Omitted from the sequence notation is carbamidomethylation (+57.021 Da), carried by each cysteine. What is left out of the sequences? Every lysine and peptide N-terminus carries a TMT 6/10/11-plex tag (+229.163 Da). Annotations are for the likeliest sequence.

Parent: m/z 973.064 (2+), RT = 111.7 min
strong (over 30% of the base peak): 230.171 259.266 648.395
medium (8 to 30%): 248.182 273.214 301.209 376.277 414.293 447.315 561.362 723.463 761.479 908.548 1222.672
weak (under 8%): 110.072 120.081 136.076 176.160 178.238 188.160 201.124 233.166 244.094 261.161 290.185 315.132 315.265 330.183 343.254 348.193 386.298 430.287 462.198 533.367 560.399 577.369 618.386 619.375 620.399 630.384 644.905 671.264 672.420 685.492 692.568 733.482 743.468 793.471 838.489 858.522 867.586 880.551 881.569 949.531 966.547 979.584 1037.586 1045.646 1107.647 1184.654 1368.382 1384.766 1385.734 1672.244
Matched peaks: {"imm. F": 120.081, "imm. Y": 136.076, "internal SI": 201.124, "tag ion": 230.171, "internal LF-CO": 233.166, "internal QD": 244.094, "internal LF": 261.161, "a1": 273.214, "b1": 301.209, "internal AQD": 315.132, "internal LFS-H2O": 330.183, "internal LFS": 348.193, "y1": 376.277, "a2": 386.298, "b2": 414.293, "y2-NH3": 430.287, "y2": 447.315, "internal FAQD": 462.198, "a3": 533.367, "y3": 560.399, "b3": 561.362, "a4": 620.399, "b4-H2O": 630.384, "b4": 648.395, "y4": 723.463, "a5": 733.482, "b5-H2O": 743.468, "b5": 761.479, "y5": 838.489, "a6": 880.551, "b6": 908.548, "y6-NH3": 949.531, "y6": 966.547, "b7": 979.584, "y7": 1037.586, "b8": 1107.647, "y8": 1184.654, "b9": 1222.672, "y10": 1384.766, "b10": 1385.734}
Ranking:
1. ALFSIFAQDYLAK | firm
Modified residues: only the fixed ones; Molecular formula: C88[13C]8H147N17[15N]2O23; Intensity explained: 68%; Backbone bonds with an ion: 12 of 12; Protein's organism: Bacillus subtilis; Observed mass: 1944.113 Da; Order not shown by the fragments: none

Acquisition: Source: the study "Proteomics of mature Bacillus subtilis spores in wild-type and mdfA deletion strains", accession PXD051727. The sample analysed here came from Bacillus subtilis PY79. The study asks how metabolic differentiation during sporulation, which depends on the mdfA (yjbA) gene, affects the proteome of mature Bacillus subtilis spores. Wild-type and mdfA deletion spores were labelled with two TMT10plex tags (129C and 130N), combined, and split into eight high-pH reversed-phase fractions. Conditions of this sample: strain: PY79; material: mature spores; extract: high pH reversed-phase peptide fraction; fraction: 8. Proteins were subjected to digestion with trypsin. Tandem mass spectra were obtained on Orbitrap Fusion.